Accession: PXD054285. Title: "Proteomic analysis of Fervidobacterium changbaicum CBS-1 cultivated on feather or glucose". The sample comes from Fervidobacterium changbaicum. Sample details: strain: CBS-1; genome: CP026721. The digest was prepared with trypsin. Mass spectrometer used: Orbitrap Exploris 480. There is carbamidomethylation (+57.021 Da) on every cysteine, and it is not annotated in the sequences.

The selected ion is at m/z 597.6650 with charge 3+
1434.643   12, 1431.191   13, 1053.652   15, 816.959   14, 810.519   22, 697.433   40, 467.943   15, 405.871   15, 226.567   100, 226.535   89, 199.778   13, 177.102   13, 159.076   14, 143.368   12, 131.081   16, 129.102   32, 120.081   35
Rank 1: GTGFEFVDKIVGGVIPR
Probability: 90%
Modified residues: none | Chemical formula: C83H131N21O23 | Calculated monoisotopic mass: 1789.9727 Da | Bonds covered: 4 of 16 | Measured neutral mass: 1789.973 Da | Order taken from the database: G1-T2, G3-V7, D8-K9, V11-R17
Peak labels: y7 = 697.433; F immonium = 120.081; y8 = 810.519; a2 = 131.081; y10 = 1053.652; b2 = 159.076; y15 2+ = 816.959